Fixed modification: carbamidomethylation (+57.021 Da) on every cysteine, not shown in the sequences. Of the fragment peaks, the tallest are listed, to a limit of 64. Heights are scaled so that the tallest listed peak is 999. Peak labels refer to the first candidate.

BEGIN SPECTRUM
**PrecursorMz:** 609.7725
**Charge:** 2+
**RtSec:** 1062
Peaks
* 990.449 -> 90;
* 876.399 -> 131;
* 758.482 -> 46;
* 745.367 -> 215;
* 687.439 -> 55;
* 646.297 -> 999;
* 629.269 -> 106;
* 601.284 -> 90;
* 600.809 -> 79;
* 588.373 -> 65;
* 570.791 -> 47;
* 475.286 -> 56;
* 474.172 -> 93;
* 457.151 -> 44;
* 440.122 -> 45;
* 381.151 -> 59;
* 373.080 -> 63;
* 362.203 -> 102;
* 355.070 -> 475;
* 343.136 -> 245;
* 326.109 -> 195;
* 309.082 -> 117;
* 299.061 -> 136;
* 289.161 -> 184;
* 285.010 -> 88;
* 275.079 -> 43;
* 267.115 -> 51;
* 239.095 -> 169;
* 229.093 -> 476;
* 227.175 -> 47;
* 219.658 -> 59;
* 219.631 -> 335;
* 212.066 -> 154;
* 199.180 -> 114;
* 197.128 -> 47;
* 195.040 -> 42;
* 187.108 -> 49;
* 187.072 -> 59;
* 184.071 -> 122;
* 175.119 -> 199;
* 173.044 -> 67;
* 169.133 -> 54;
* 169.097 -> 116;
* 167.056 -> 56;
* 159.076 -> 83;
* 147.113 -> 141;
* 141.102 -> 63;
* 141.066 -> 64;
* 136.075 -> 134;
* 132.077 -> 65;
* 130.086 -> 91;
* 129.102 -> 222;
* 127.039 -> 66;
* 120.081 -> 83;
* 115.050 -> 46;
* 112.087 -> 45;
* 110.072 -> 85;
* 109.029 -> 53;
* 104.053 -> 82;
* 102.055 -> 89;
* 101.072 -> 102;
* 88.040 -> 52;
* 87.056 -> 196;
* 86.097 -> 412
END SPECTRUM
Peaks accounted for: 87.06 a1 | 102.06 imm E | 104.05 imm M | 112.09 imm R-NH3 | 169.13 int(VP-CO) | 175.12 y1 | 197.13 int(VP) | 212.07 b2-NH3 | 229.09 b2 | 289.16 y2 | 326.11 b3-NH3 | 343.14 b3 | 457.15 b4-NH3 | 474.17 b4 | 629.27 y5-NH3 | 646.30 y5 | 745.37 y6 | 876.40 y7 | 990.45 y8
Suggested sequence: NNNMVPMENR
Posterior probability: 99%
PTMs: none
Chemical formula: C47H79N17O17S2
Theoretical neutral mass: 1217.5281 Da
Precursor mass error: +1.9 ppm
Backbone bonds with an ion: 6 of 9
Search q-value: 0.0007
Source protein: Parasitophorous vacuolar protein 1 (PF3D7_1129100, Q8II72)
Organism: Plasmodium falciparum

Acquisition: The sample was obtained from Plasmodium falciparum 3D7. Recorded for this sample: material: parasite lysate (asexual erythrocytic stages); genotype: GFP-expressing control; treatment: GFP-Trap immunoprecipitation; time: asynchronous culture; medium: RPMI 1640-albumax with human erythrocytes; extract: GFP-Trap eluate, in-gel tryptic digest. The protein sample was treated with trypsin for digestion. Peptides were fragmented with HCD and the spectra were recorded on Q Exactive HF.